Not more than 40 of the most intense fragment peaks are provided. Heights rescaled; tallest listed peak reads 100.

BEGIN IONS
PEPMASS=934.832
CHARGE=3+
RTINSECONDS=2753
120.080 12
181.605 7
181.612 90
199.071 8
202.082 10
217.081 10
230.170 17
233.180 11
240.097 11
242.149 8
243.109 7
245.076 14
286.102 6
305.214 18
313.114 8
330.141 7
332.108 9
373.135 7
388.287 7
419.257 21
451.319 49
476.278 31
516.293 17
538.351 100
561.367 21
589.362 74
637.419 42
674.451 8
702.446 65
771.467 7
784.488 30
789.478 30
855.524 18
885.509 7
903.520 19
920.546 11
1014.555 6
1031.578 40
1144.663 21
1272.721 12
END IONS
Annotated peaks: y1 at 451.319, y2 at 538.351, y3 at 637.419, y4 at 784.488, y5 at 855.524, b1 at 419.257, b2 at 476.278, b3 at 589.362, b4 at 702.446, b5 at 789.478, b6 at 903.520, b7 at 1031.578, b8 at 1144.663, b9 at 1272.721, b5-H2O at 771.467, b6-H2O at 885.509, b7-NH3 at 1014.555, a3 at 561.367, a4 at 674.451, SE-H2O internal at 199.071, SN internal at 202.082, SE internal at 217.081, QL internal at 242.149, NQ internal at 243.109, ED internal at 245.076, SNQ internal at 330.141, SED internal at 332.108, DEQ internal at 373.135, immonium F at 120.080, tag ion at 305.214
Best hit: (tmtpro)-NGLLSNQLQSSEDEQAFVSK(tmtpro) (99%)
Calculated monoisotopic mass: 2801.4692 Da | Cleavages seen: 14 of 19 | Protein's organism: Homo sapiens

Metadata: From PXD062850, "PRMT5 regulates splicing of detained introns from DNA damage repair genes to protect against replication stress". Material from Homo sapiens was analysed. Conditions of this sample: material: Merkel cell carcinoma cells. The peptides come from proteins digested with trypsin. Acquisition: HCD on Orbitrap Eclipse.